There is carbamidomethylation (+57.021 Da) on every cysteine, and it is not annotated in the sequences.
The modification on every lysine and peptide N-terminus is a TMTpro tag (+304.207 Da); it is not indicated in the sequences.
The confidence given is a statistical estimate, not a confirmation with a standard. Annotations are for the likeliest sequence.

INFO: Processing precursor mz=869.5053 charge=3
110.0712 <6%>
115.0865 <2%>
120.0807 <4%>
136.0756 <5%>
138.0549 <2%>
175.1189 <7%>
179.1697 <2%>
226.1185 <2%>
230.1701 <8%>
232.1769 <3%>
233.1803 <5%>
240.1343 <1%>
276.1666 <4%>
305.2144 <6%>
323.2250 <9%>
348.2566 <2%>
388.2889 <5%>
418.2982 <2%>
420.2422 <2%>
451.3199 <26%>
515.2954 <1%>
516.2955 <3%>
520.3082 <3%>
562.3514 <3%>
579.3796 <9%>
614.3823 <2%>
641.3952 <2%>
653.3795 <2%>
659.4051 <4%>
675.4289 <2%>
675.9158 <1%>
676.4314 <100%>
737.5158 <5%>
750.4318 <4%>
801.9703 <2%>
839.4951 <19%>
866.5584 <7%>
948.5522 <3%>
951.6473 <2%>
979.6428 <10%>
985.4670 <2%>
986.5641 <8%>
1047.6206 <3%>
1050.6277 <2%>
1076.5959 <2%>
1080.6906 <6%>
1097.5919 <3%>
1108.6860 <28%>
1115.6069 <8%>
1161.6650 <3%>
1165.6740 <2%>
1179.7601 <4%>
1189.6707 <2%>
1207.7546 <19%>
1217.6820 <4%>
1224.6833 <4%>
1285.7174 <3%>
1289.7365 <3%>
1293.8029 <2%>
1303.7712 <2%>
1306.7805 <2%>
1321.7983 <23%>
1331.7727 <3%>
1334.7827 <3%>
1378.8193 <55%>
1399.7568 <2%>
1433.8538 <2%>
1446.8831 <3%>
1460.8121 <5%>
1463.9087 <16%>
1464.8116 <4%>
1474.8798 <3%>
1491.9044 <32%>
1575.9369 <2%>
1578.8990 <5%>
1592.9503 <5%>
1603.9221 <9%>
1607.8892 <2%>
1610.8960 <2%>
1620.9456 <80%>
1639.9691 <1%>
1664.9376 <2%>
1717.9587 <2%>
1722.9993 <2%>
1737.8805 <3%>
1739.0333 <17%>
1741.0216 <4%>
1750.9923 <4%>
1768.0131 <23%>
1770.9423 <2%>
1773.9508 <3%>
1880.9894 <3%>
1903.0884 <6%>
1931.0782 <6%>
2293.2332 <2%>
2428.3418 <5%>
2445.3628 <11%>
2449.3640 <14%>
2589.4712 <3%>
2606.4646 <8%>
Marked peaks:
  451.32 y1
  579.38 y2
  676.43 y3
  839.50 y4
  986.56 y5
  1115.61 y6
  1285.72 y8
  1399.76 y9
  737.52 b1
  866.56 b2
  979.64 b3
  1108.69 b4
  1207.75 b5
  1321.80 b6
  1378.82 b7
  1491.90 b8
  1620.95 b9
  1768.01 b10
  1931.08 b11
  562.35 y2-NH3
  659.41 y3-NH3
  1097.59 y6-H2O
  1474.88 b8-NH3
  1603.92 b9-NH3
  801.97 b9-H2O^2
  1750.99 b10-NH3
  951.65 a3
  1080.69 a4
  1179.76 a5
  1293.80 a6
  1463.91 a8
  1592.95 a9
  1903.09 a11
  226.12 int(PQ)
  120.08 immonium F
  136.08 immonium Y
  305.21 whole tag
Best candidate: KELEVNGIEFYPQK - 0.99
Modified residues: only the fixed ones
Monoisotopic mass: 2605.4937 Da
Mass error: +0.1 ppm
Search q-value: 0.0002
Measured neutral mass: 2605.494 Da
Residues whose order the peaks leave open: none

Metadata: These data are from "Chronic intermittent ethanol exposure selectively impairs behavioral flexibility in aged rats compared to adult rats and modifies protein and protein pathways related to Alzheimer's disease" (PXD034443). The analysed material came from Rattus norvegicus. Digestion protease: trypsin. The experiment used Q Exactive HF as its mass spectrometer.